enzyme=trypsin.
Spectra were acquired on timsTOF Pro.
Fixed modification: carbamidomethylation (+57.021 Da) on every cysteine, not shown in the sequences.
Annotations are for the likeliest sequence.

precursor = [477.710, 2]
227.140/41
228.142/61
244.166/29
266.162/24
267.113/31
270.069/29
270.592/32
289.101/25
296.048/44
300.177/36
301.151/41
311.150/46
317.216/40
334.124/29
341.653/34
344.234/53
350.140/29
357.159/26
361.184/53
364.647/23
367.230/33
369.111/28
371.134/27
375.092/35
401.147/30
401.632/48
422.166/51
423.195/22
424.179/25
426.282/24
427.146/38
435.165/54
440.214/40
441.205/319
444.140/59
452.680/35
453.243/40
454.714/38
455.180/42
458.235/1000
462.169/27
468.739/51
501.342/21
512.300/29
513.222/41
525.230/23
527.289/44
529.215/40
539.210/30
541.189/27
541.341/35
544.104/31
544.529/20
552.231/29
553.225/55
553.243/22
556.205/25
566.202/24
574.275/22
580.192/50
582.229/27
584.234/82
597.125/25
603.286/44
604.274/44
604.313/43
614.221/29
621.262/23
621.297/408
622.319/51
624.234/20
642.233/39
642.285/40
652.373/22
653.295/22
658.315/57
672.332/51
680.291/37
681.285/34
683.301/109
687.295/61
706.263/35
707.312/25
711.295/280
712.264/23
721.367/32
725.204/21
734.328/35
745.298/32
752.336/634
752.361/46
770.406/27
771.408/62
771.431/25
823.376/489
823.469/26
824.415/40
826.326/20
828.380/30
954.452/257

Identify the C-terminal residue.
Arginine, i.e. R.

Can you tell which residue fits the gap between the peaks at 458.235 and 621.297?
Observed 163.062, residue mass 163.063, matched to tyrosine (Y).

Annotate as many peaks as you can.
361.184 -> y3+ +GER | 458.235 -> y4+ +P | 621.297 -> y5+ +Y | 311.150 -> y5++ | 752.336 -> y6+ +M | 823.376 -> y7+ +A | 334.124 -> b3+ +MAM | 441.205 -> y4-NH3+ | 603.286 -> y5-H2O+ | 604.274 -> y5-NH3+ | 734.328 -> y6-H2O+

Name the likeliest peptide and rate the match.
MAMYPGER - 99%

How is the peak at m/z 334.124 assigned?
m/z 334.124 is identified as b3+, representing the first 3 residues (MAM), charge 1+.

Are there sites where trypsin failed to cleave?
Missed cleavages: none.

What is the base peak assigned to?
The signal at m/z 458.235 corresponds to y4+, namely the last 4 residues (PGER), charge 1+.

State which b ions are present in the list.
b3.